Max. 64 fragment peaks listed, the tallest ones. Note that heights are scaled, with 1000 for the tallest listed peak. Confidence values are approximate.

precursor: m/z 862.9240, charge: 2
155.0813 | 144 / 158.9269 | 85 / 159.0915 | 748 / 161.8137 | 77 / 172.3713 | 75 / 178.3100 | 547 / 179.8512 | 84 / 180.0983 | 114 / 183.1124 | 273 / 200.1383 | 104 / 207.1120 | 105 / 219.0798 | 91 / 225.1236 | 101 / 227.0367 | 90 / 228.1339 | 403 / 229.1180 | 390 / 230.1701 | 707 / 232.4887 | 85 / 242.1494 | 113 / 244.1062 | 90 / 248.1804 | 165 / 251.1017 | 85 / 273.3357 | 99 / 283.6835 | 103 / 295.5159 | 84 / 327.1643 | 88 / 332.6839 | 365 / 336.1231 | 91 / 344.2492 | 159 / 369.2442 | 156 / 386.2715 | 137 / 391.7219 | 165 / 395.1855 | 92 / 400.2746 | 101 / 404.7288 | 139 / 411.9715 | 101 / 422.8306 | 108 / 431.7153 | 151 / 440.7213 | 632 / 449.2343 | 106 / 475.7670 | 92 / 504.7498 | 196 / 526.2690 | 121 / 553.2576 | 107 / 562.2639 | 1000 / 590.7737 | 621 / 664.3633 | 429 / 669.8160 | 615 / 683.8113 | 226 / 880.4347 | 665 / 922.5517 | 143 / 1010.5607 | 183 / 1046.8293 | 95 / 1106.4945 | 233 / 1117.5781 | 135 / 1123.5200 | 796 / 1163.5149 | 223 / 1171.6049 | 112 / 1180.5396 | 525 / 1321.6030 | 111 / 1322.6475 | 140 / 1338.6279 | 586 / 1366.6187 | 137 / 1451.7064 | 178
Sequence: [TMT6plex]-RYDTDQDGWIQV (prob. 99%)
Modified residues: a TMT 6/10/11-plex tag on the N-terminus | Calculated monoisotopic mass: 1723.8369 Da | Cleavages seen: 7 of 11 | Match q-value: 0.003 | Protein: Programmed cell death protein 6 (Pdcd6, P12815) | Residues: 167-178 | Protein's organism: Mus musculus | Precursor neutral mass: 1723.833 Da | Peptide ends: one end was not made by the enzyme
Fragment assignments: 159.09 -> Imm-W, 228.13 -> y2-H2O+, 229.12 -> y2-NH3+, 230.17 -> cleaved tag, 242.15 -> internal IQ, 244.11 -> internal GW, 386.27 -> b1+, 504.75 -> b6++, 553.26 -> b7-H2O++, 562.26 -> b7++, 590.77 -> b8++, 664.36 -> b3+, 683.81 -> b9++, 880.43 -> b5+, 1106.49 -> b7-NH3+, 1123.52 -> b7+, 1163.51 -> b8-NH3+, 1180.54 -> b8+, 1338.63 -> a9+, 1366.62 -> b9+

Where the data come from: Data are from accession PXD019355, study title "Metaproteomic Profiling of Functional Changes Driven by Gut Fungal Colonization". Sampled organism(s): Mus musculus. Sample conditions: material: jejunal tissue. The digestion used trypsin. Mass spectrometer: Orbitrap Fusion Lumos. Fragmentation method: HCD.